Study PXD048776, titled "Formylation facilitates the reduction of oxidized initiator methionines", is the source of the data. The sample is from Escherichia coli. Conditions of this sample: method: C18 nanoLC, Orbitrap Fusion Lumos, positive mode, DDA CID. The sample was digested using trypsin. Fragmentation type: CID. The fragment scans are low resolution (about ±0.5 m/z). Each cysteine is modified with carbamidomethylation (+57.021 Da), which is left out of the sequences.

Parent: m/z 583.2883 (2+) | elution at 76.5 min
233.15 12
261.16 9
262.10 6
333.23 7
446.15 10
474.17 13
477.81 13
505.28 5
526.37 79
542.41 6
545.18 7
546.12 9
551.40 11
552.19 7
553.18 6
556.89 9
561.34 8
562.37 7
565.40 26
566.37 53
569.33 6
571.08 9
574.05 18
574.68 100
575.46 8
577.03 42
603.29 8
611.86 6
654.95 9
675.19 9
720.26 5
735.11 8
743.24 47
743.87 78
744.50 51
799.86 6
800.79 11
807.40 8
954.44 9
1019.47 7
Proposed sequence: NPM[Oxidation]DFVLWK, probability 99%
Bonds covered: 8 of 8
From protein: Cysteine--tRNA ligase (cysS, Q8XCT9)
Organism: Escherichia coli
Order not fixed by the main ion series: none
Peak identities: y2+ (333.23), y3+ (446.15), y4+ (545.18), y6+ (807.40), y7+ (954.44), y7++ (477.81), y8++ (526.37), b4+ (474.17), b6+ (720.26), b8+ (1019.47), b5-H2O+ (603.29), precursor-H2O++ (574.68)